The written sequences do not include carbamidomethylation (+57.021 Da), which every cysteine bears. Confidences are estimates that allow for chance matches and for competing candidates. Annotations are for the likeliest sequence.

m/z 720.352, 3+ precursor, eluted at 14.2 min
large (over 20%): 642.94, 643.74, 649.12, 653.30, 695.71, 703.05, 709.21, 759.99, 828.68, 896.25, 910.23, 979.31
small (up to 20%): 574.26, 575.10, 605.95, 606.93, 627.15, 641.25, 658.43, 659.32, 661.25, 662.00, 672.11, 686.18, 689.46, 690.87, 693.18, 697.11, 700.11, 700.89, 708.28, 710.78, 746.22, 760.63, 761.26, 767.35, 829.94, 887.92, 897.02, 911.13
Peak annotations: b10 2+ 574.26, y5 641.25, b11 2+ 642.94, b17 3+ 695.71, y11 2+ 697.11, b13 2+ 759.99, y12 2+ or y6-NH3 761.26, b7 767.35, b14 2+ 828.68, b15 2+ 910.23
Peptide call: VVGPREEHSRHPHHYHQG
Confidence in the match: strong, 90%
Chemical formula: C93H135N35O26; Monoisotopic mass: 2158.0317 Da; Bonds covered: 7 of 17; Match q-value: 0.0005; Observed mass: 2158.034 Da; Residues whose order the peaks leave open: V1-E7, H8-R10, P12-H13, H16-Q17

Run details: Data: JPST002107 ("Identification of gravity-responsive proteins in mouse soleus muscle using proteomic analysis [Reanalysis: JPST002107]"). Taxonomy: Mus musculus. For digestion, trypsin was used. The experiment used LTQ Orbitrap Elite as its mass spectrometer. Low-resolution MS/MS; allow 0.5 m/z on fragment masses.